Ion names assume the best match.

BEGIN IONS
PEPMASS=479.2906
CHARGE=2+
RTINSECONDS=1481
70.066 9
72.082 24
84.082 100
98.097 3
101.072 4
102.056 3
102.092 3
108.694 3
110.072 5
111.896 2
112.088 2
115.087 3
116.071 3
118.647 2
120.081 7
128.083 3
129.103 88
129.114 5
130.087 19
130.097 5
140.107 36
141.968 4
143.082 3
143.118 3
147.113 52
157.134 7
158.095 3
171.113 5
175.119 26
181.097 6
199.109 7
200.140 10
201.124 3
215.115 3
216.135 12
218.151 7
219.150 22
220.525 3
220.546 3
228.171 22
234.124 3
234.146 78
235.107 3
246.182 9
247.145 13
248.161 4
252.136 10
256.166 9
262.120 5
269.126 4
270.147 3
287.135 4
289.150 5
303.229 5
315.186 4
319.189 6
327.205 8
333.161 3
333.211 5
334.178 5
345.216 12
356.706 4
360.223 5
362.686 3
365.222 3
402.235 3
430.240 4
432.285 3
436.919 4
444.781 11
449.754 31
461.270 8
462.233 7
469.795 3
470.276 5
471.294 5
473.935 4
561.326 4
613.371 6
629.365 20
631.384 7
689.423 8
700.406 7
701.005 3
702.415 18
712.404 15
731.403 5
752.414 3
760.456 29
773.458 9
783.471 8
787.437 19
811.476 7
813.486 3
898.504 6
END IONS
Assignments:
147.113 → y1 +K
248.161 → y2 +T
345.216 → y3 +P
631.384 → y6 +SKA
702.415 → y7 +A
773.458 → y8 +A
256.166 → b2 +K[Propionyl]A
327.205 → b3 +A
613.371 → b6 +SKA
811.476 → b8 +PT
129.103 → y1-H2O
130.087 → y1-NH3
199.109 → b4-NH3++
157.134 → a1
228.171 → a2
252.136 → internal APT-H2O
270.147 → internal APT
70.066 → immonium P
84.082 → immonium K-NH3
Putative peptide: K[Propionyl]AASKAPTK, probability 0.90
Mods: propionylation on K1
Mass error: +1.2 ppm
Cleavages seen: 6 of 8
Protein match: Histone H1.0 (H1-0, P07305)
Order not shown by the fragments: S4-A6

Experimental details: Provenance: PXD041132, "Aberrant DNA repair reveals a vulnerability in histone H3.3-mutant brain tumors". The biological material was derived from Homo sapiens. Experimental condition: strain: U2OS; material: cells (histone gel bands from total extract). Peptides were generated by digestion with trypsin. Fragmentation: HCD; instrument: Q Exactive HF.